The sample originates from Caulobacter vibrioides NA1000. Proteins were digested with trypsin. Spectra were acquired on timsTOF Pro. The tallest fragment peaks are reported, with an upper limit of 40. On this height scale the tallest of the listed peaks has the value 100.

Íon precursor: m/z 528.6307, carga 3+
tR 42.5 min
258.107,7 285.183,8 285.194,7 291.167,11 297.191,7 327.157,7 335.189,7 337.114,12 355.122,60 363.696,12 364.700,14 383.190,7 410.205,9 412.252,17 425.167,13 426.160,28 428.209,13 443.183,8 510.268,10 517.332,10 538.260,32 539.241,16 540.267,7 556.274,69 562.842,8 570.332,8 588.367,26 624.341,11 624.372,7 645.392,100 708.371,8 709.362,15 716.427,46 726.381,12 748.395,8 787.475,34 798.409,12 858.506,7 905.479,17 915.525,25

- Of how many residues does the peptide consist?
  The peptide is 18 residues long.

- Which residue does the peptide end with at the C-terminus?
  Lysine [K].

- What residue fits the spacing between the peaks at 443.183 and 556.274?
  The interval measures 113.091 and matches leucine or isoleucine (L/I), residue mass 113.084.

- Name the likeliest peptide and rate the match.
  {"QEGGALIGAAAGALLGSK": "very strong, 99%"}

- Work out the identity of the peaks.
  b2 at 258.107 | y3 at 291.167 | b4-NH3 at 355.122 | b5-NH3 at 426.160 | b5 at 443.183 | y5 at 517.332 | b6-H2O at 538.260 | b6-NH3 at 539.241 | b6 at 556.274 | y13-NH3 2+ at 562.842 | y6 at 588.367 | y7 at 645.392 | b8-H2O at 708.371 | b8-NH3 at 709.362 | y8 at 716.427 | b8 at 726.381 | y9 at 787.475 | y10 at 858.506 | y11 at 915.525

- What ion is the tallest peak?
  The signal at m/z 645.392 corresponds to y7, namely the last 7 residues (GALLGSK), charge 1+.